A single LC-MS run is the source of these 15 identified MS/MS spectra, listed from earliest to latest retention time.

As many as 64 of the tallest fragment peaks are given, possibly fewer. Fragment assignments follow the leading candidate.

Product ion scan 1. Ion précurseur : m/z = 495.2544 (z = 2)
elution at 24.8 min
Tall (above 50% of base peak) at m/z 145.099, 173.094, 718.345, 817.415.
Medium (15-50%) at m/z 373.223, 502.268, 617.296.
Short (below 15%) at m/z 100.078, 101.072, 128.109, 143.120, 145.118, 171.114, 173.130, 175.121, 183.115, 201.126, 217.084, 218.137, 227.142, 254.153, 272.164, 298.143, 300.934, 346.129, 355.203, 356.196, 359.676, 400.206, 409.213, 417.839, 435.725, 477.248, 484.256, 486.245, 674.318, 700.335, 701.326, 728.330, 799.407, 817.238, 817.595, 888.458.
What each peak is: 175.121 is y1+ +R, 373.223 is y3+ +PT, 502.268 is y4+ +E, 617.296 is y5+ +D, 718.345 is y6+ +T, 359.676 is y6++, 817.415 is y7+ +V, 409.213 is y7++, 888.458 is y8+ +A, 173.094 is b2+ +TA, 272.164 is b3+ +V, 356.196 is y3-NH3+, 484.256 is y4-H2O+, 700.335 is y6-H2O+, 799.407 is y7-H2O+, 400.206 is y7-H2O++, 435.725 is y8-H2O++, 254.153 is b3-H2O+, 355.203 is b4-H2O+, 145.099 is a2+, 486.245 is parent-H2O++, 143.120 is internal AV-CO, 171.114 is internal AV, 173.130 is internal VT-CO, 183.115 is internal VT-H2O, 201.126 is internal VT, 217.084 is internal TD, 346.129 is internal TDE
Best match: TAVTDEPTR (99%)
Precursor error: +11.8 ppm; Intensity explained: 93%; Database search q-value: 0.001; Observed mass: 988.494 Da

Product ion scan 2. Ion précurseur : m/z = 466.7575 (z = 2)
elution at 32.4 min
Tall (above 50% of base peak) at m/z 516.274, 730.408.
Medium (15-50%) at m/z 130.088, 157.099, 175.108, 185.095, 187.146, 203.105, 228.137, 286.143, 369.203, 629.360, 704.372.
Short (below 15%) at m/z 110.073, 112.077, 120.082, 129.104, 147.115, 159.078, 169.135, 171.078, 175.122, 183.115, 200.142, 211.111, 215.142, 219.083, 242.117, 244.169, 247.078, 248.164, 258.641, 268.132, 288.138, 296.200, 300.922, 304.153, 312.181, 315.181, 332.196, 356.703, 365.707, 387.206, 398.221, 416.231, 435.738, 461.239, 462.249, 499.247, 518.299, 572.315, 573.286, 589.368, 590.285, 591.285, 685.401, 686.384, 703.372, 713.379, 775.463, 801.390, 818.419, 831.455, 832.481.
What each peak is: 175.122 is y1+ +R, 312.181 is y2+ +H, 369.203 is y3+ +G, 516.274 is y4+ +F, 258.641 is y4++, 629.360 is y5+ +I, 315.181 is y5++, 730.408 is y6+ +T, 365.707 is y6++, 831.455 is y7+ +T, 416.231 is y7++, 203.105 is b2+ +TT, 304.153 is b3+ +T, 499.247 is y4-NH3+, 713.379 is y6-NH3+, 356.703 is y6-H2O++, 185.095 is b2-H2O+, 286.143 is b3-H2O+, 175.108 is a2+, 187.146 is internal TI-CO, 215.142 is internal TI, 110.073 is imm(H), 120.082 is imm(F)
Best match: TTTIFGHR (99%)
Precursor error: +13.8 ppm; Intensity explained: 58%; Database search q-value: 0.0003; Observed mass: 931.500 Da

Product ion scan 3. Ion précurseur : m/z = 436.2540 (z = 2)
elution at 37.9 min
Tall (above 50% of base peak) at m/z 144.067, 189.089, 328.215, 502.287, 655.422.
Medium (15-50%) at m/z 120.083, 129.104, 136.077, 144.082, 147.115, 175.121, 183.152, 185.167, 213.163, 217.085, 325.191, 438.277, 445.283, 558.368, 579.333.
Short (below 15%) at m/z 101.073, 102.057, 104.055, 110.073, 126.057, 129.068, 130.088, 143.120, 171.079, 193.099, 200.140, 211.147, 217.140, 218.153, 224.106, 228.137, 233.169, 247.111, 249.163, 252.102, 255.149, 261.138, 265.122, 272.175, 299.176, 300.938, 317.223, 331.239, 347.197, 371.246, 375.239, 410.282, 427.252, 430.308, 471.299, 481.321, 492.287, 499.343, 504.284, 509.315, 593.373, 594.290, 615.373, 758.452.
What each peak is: 147.115 is y1+ +K, 218.153 is y2+ +A, 331.239 is y3+ +L, 445.283 is y4+ +N, 558.368 is y5+ +I, 655.422 is y6+ +P, 328.215 is y6++, 217.085 is b2+ +DT, 129.104 is y1-H2O+, 130.088 is y1-NH3+, 200.140 is y2-H2O+, 189.089 is a2+, 427.252 is parent-H2O++, 299.176 is internal NLA, 325.191 is internal PIN, 438.277 is internal PINL, 509.315 is internal PINLA
Best match: DTPINLAK (99%)
Precursor error: +14.2 ppm; Intensity explained: 48%; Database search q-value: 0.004; Observed mass: 870.493 Da

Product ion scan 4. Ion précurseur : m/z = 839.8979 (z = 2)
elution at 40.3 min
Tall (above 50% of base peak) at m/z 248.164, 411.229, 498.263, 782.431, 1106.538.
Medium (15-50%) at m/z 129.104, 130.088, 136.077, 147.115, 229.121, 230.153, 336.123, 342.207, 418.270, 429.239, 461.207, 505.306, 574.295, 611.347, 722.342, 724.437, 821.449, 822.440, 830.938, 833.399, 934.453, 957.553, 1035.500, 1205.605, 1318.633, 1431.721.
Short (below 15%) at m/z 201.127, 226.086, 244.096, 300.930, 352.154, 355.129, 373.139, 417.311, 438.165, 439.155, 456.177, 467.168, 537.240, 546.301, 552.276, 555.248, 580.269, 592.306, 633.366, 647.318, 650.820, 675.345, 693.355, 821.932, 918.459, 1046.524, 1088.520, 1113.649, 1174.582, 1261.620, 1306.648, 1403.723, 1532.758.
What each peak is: 647.318 is y6+, 833.399 is y7+ +W, 934.453 is y8+ +T, 1035.500 is y9+ +T, 1106.538 is y10+ +A, 1205.605 is y11+ +V, 1306.648 is y12+ +T, 244.096 is b2+ +EN, 373.139 is b3+ +E, 1088.520 is y10-H2O+, 226.086 is b2-H2O+, 355.129 is b3-H2O+, 456.177 is b4-H2O+, 555.248 is b5-H2O+
Best match: ENETVATTWANESAR (99%)
Precursor error: +13.0 ppm; Intensity explained: 16%; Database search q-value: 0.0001; Observed mass: 1677.781 Da

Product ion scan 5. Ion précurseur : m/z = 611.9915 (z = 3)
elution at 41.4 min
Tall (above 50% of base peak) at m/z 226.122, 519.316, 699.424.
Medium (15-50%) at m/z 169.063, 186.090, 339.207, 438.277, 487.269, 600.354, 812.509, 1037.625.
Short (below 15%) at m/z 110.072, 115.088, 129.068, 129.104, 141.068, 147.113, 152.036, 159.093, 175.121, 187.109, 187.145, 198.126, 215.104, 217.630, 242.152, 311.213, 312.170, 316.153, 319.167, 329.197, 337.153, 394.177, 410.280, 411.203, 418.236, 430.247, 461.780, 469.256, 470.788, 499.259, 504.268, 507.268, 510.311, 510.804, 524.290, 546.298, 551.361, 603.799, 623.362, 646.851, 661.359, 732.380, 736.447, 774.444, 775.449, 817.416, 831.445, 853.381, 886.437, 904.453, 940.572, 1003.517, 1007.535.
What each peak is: 147.113 is y1+ +K, 319.167 is y3+ +GD, 418.236 is y4+ +V, 546.298 is y5+ +Q, 732.380 is y6+ +W, 831.445 is y7+ +V, 817.416 is b9+, 904.453 is b10+ +S, 1003.517 is b11+ +V, 129.104 is y1-H2O+, 311.213 is b3-H2O+, 886.437 is b10-H2O+, 159.093 is imm(W)
Best match: KISGTTGGDSVVWQVGDK (90%)
Precursor error: +14.1 ppm; Intensity explained: 6%; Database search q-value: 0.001; Observed mass: 1832.953 Da
Probably mixed in: GQPQIVIGTPGR/2 at m/z 611.86, with 175.121 is y1+, 186.090 is b2+, 329.197 is y3+, 411.203 is b4+, 430.247 is y4+, 487.269 is y5+, 524.290 is b5+, 600.354 is y6+, 623.362 is b6+, 699.424 is y7+, 736.447 is b7+, 812.509 is y8+, 940.572 is y9+, 1037.625 is y10+

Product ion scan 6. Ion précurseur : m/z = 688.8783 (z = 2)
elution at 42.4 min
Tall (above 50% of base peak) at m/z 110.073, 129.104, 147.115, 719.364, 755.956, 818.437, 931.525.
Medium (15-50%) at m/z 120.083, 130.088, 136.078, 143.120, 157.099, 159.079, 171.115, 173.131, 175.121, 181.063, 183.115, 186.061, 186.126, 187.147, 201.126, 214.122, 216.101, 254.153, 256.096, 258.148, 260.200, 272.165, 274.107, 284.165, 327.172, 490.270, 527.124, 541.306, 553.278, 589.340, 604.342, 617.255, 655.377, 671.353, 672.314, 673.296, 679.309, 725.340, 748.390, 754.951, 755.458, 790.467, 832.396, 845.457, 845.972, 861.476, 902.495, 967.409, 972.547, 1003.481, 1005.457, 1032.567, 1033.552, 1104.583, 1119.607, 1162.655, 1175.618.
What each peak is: 147.115 is y1+ +K, 260.200 is y2+ +I, 604.342 is y6+, 719.364 is y7+ +D, 818.437 is y8+ +V, 931.525 is y9+ +I, 1032.567 is y10+ +T, 1119.607 is y11+ +S, 157.099 is b2+ +VG, 258.148 is b3+ +T, 130.088 is y1-NH3+, 327.172 is b4-H2O+, 541.306 is b6-H2O+, 129.104 is a2+, 216.101 is internal ASG, 256.096 is internal DAS-H2O, 274.107 is internal DAS
Best match: VGTSTIVDASGEIK (99%)
Precursor error: +16.4 ppm; Intensity explained: 36%; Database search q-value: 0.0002; Observed mass: 1375.742 Da

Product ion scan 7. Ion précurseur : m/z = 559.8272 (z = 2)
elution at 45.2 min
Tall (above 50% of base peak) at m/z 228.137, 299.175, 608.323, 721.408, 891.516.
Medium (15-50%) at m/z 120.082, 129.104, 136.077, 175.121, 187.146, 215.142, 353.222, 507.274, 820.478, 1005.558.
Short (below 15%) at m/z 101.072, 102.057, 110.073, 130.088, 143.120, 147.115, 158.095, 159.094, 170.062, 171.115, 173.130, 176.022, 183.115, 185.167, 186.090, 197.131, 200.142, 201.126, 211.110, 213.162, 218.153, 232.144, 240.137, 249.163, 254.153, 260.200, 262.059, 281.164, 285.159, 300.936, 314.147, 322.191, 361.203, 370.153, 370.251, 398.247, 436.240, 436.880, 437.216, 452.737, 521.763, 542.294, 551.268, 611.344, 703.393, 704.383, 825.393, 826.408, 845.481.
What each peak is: 175.121 is y1+ +R, 322.191 is y2+ +F, 507.274 is y4+ +GQ, 608.323 is y5+ +T, 721.408 is y6+ +L, 820.478 is y7+ +V, 891.516 is y8+ +A, 1005.558 is y9+ +N, 228.137 is b2+ +IN, 299.175 is b3+ +A, 398.247 is b4+ +V, 158.095 is y1-NH3+, 703.393 is y6-H2O+, 704.383 is y6-NH3+, 211.110 is b2-NH3+, 281.164 is b3-H2O+, 200.142 is a2+, 370.251 is a4+, 143.120 is internal AV-CO, 171.115 is internal AV, 185.167 is internal VL-CO, 186.090 is internal NA, 187.146 is internal LT-CO, 197.131 is internal LT-H2O, 213.162 is internal VL, 215.142 is internal LT, 285.159 is internal NAV, 101.072 is imm(Q), 120.082 is imm(F)
Best match: INAVLTGQFR (99%)
Precursor error: +13.8 ppm; Intensity explained: 72%; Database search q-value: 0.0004; Observed mass: 1117.640 Da

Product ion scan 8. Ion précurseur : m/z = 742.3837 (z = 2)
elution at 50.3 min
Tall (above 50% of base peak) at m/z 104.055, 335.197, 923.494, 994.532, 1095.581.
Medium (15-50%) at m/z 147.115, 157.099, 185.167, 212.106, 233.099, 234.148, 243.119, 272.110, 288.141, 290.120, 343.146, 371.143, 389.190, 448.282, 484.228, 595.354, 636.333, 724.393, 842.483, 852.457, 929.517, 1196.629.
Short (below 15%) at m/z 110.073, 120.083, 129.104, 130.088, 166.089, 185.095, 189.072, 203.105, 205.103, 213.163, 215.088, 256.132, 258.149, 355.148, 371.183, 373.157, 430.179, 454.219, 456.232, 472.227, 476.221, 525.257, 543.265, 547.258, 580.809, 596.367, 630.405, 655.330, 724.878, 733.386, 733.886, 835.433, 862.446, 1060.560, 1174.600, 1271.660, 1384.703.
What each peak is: 147.115 is y1+ +K, 234.148 is y2+ +S, 335.197 is y3+ +T, 448.282 is y4+ +I, 595.354 is y5+ +F, 724.393 is y6+ +E, 852.457 is y7+ +Q, 923.494 is y8+ +A, 994.532 is y9+ +A, 1095.581 is y10+ +T, 1196.629 is y11+ +T, 1384.703 is y13+ +GM, 157.099 is b2+ +VG, 288.141 is b3+ +M, 389.190 is b4+ +T, 130.088 is y1-NH3+, 835.433 is y7-NH3+, 655.330 is y12-H2O++, 371.183 is b4-H2O+, 472.227 is b5-H2O+, 543.265 is b6-H2O+, 129.104 is a2+, 733.386 is parent-H2O++, 185.095 is internal TT-H2O, 189.072 is internal GM, 203.105 is internal TT, 205.103 is internal MT-CO, 215.088 is internal MT-H2O, 233.099 is internal MT, 272.110 is internal GMT-H2O, 290.120 is internal GMT, 476.221 is internal AQEF, 104.055 is imm(M), 120.083 is imm(F), 733.886 is parent-H2O++ iso1
Best match: VGMTTAAQEFITSK (99%)
Precursor error: +9.4 ppm; Intensity explained: 68%; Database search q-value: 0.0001; Observed mass: 1482.753 Da

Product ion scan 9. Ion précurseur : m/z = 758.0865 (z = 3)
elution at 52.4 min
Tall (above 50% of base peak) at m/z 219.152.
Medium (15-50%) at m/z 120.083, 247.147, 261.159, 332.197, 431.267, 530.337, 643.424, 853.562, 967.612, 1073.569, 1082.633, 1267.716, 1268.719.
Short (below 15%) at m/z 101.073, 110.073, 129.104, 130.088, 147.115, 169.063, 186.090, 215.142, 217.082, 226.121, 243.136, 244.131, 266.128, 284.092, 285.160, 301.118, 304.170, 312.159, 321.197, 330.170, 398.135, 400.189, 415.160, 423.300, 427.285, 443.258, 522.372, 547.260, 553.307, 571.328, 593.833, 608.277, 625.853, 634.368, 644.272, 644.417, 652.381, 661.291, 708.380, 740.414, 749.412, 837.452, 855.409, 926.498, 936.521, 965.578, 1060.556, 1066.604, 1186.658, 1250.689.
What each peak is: 147.115 is y1+ +K, 965.578 is y9+, 1066.604 is y10+ +T, 266.128 is b2+ +HQ, 749.412 is b6+, 547.260 is b9++ +DTQ, 129.104 is y1-H2O+, 130.088 is y1-NH3+, 101.073 is imm(Q), 110.073 is imm(H)
Best match: HQIELQDTQLTPVHLAGMIK (90%)
Precursor error: +14.6 ppm; Intensity explained: 9%; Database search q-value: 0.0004; Observed mass: 2271.238 Da

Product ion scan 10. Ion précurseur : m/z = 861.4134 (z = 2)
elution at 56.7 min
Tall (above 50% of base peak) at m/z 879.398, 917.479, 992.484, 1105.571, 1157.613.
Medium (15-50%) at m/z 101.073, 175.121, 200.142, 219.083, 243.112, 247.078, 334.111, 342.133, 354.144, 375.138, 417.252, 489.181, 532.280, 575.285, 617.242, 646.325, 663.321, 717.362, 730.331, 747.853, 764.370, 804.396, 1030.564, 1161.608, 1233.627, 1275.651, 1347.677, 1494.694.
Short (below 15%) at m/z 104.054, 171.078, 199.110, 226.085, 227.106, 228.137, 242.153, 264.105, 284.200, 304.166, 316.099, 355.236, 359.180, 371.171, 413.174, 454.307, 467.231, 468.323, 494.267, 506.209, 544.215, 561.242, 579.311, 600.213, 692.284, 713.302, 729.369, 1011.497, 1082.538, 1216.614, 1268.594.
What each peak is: 175.121 is y1+ +R, 304.166 is y2+ +E, 417.252 is y3+ +L, 532.280 is y4+ +D, 663.321 is y5+ +M, 764.370 is y6+ +T, 879.398 is y7+ +D, 992.484 is y8+ +L, 1105.571 is y9+ +L, 1233.627 is y10+ +Q, 1347.677 is y11+ +N, 247.078 is b2+ +DM, 375.138 is b3+ +Q, 489.181 is b4+ +N, 617.242 is b5+ +Q, 730.331 is b6+ +L, 1216.614 is y10-NH3+, 729.369 is y12-H2O++, 600.213 is b5-NH3+, 713.302 is b6-NH3+, 219.083 is a2+, 242.153 is internal QL, 243.112 is internal QN, 355.236 is internal QLL, 371.171 is internal QNQ, 101.073 is imm(Q), 104.054 is imm(M)
Best match: DMQNQLLDTMDLER (90%)
Precursor error: +21.0 ppm; Intensity explained: 51%; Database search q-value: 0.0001; Observed mass: 1720.812 Da
Probably mixed in: MDSLNMILSAAGQQDK/2 at m/z 861.43, with 334.111 is b3+, 561.242 is b5+, 575.285 is y5+, 646.325 is y6+, 692.284 is b6+, 717.362 is y7+, 804.396 is y8+, 917.479 is y9+, 1030.564 is y10+, 1161.608 is y11+, 1275.651 is y12+

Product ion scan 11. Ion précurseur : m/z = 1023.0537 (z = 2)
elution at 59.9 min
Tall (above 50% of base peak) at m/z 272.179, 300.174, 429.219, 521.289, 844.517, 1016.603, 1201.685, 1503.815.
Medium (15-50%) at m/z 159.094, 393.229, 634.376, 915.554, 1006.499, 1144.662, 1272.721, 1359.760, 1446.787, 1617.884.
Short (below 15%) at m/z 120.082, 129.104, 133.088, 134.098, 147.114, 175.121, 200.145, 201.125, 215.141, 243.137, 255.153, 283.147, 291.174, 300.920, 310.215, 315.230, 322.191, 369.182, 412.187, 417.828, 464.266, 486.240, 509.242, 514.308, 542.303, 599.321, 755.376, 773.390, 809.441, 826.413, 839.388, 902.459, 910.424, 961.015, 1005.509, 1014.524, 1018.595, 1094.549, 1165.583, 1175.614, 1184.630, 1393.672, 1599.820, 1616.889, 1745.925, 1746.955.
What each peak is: 175.121 is y1+ +R, 322.191 is y2+ +F, 393.229 is y3+ +A, 464.266 is y4+ +A, 521.289 is y5+ +G, 634.376 is y6+ +I, 844.517 is y8+ +PI, 915.554 is y9+ +A, 1016.603 is y10+ +T, 1144.662 is y11+ +Q, 1201.685 is y12+ +G, 1272.721 is y13+ +A, 1359.760 is y14+ +S, 1446.787 is y15+ +S, 1503.815 is y16+ +G, 1616.889 is y17+ +I, 1745.925 is y18+ +E, 300.174 is b2+ +WI, 429.219 is b3+ +E, 542.303 is b4+ +I, 599.321 is b5+ +G, 773.390 is b7+ +SS, 755.376 is b7-H2O+, 826.413 is b8-H2O+, 272.179 is a2+, 514.308 is a4+, 215.141 is internal IE-CO, 243.137 is internal IE, 120.082 is imm(F), 159.094 is imm(W), 1617.884 is y17+ iso1
Best match: WIEIGSSAGQTAPIIGAAFR (99%)
Precursor error: +9.1 ppm; Intensity explained: 76%; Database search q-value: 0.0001; Observed mass: 2044.093 Da

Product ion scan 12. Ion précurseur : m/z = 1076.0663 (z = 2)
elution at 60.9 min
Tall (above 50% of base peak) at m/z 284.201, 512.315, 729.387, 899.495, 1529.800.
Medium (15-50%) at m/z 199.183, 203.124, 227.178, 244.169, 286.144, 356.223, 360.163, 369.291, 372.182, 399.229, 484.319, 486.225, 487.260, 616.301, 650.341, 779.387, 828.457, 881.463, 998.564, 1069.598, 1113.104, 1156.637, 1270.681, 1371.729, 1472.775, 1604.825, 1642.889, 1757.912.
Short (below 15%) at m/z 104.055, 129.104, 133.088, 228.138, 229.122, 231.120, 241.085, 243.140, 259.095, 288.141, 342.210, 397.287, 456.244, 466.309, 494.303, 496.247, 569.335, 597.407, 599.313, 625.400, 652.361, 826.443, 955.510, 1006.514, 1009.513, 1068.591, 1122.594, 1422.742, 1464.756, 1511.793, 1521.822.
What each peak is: 881.463 is y7+, 1009.513 is y8+ +Q, 1122.594 is y9+ +I, 1464.756 is y12+ +PMN, 243.140 is b2+ +EI, 356.223 is b3+ +L, 1270.681 is b11+, 129.104 is y1-H2O+, 104.055 is imm(M)
Best match: EILLMSPMNIQPQAYQFK (90%)
Precursor error: +12.8 ppm; Intensity explained: 10%; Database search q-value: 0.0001; Observed mass: 2150.118 Da

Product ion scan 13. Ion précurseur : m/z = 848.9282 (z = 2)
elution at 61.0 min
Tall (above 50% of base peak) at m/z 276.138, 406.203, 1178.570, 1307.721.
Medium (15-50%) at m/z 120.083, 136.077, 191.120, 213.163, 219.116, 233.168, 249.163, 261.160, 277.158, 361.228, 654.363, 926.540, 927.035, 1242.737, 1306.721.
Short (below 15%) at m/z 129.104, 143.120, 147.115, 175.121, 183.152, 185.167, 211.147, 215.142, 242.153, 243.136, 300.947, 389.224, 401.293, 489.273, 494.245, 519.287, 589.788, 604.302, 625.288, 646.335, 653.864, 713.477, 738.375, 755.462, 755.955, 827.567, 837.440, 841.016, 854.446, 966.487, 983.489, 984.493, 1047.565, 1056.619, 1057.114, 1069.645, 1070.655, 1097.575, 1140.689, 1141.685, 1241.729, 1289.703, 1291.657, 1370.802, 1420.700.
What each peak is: 175.121 is y1+ +R, 494.245 is y4+ +TSM, 625.288 is y5+ +M, 738.375 is y6+ +L, 837.440 is y7+ +V, 966.487 is y8+ +E, 1178.570 is y10+ +PD, 589.788 is y10++, 1291.657 is y11+ +L, 646.335 is y11++, 1420.700 is y12+ +E, 277.158 is b2+ +YL, 406.203 is b3+ +E, 519.287 is b4+ +L, 249.163 is a2+, 136.077 is imm(Y)
Best match: YLELPDEVLMTSMR (99%)
Precursor error: +12.2 ppm; Intensity explained: 35%; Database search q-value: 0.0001; Observed mass: 1695.842 Da
Probably mixed in: IVIQTANELQAILIR/2 at m/z 848.02, with 213.163 is b2+, 401.293 is y3+, 713.477 is y6+, 1069.645 is y9+, 1140.689 is y10+

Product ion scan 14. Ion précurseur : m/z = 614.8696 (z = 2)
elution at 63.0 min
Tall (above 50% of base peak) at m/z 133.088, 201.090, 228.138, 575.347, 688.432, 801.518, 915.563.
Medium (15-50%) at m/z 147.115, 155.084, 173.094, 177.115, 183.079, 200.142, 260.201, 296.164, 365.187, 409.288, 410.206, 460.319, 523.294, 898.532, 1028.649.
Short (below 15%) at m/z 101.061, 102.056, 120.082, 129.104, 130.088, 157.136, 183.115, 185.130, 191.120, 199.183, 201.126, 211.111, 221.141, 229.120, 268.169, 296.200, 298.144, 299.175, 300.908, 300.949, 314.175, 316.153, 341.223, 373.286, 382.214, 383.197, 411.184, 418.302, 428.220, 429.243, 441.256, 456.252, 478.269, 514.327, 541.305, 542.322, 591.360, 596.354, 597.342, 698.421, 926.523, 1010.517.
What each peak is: 147.115 is y1+ +K, 260.201 is y2+ +L, 373.286 is y3+ +L, 460.319 is y4+ +S, 575.347 is y5+ +D, 688.432 is y6+ +I, 801.518 is y7+ +L, 915.563 is y8+ +N, 1028.649 is y9+ +L, 201.090 is b2+ +EA, 314.175 is b3+ +L, 428.220 is b4+ +N, 541.305 is b5+ +L, 129.104 is y1-H2O+, 130.088 is y1-NH3+, 898.532 is y8-NH3+, 183.079 is b2-H2O+, 296.164 is b3-H2O+, 410.206 is b4-H2O+, 523.294 is b5-H2O+, 102.056 is a1+, 173.094 is a2+, 157.136 is internal AL-CO, 183.115 is internal SL-H2O, 185.130 is internal AL, 200.142 is internal LN-CO, 201.126 is internal SL, 228.138 is internal LN, 229.120 is internal ID, 298.144 is internal IDS-H2O, 299.175 is internal ALN, 316.153 is internal IDS, 341.223 is internal LNL, 429.243 is internal LIDS, 456.252 is internal NLID
Best match: EALNLIDSLLK (99%)
Precursor error: +14.0 ppm; Intensity explained: 74%; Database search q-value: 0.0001; Observed mass: 1227.725 Da

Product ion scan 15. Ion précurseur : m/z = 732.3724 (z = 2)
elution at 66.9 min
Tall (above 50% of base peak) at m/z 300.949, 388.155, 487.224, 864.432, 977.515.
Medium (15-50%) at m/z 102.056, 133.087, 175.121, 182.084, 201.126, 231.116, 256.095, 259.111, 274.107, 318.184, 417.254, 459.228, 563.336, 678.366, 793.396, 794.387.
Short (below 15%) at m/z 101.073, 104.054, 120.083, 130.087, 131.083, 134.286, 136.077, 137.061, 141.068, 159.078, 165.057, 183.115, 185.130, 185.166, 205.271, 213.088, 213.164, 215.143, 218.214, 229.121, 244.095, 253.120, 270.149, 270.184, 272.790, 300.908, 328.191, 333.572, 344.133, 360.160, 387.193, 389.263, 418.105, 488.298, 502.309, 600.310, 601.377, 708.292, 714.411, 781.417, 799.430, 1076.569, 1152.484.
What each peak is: 175.121 is y1+ +R, 563.336 is y4+ +FQI, 678.366 is y5+ +D, 793.396 is y6+ +D, 864.432 is y7+ +A, 977.515 is y8+ +L, 259.111 is b2+ +[-17.0265]-QF, 388.155 is b3+ +E, 487.224 is b4+ +V, 600.310 is b5+ +L, 231.116 is a2+, 360.160 is a3+, 459.228 is a4+, 185.130 is internal LA, 185.166 is internal VL-CO, 201.126 is internal EV-CO, 213.164 is internal VL, 229.121 is internal EV, 101.073 is imm(Q), 102.056 is imm(E), 120.083 is imm(F)
Best match: [-17.0265]-QFEVLADDFQIR (99%)
Precursor error: +14.3 ppm; Intensity explained: 55%; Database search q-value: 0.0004; Observed mass: 1462.730 Da

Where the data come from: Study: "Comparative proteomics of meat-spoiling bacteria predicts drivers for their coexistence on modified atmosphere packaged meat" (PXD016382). Sample conditions: material: bacterial cells; medium: meat simulation medium; time: exponential growth phase. The peptides come from proteins digested with trypsin. For these measurements the instrument was Q Exactive HF-X and fragmentation was done by HCD.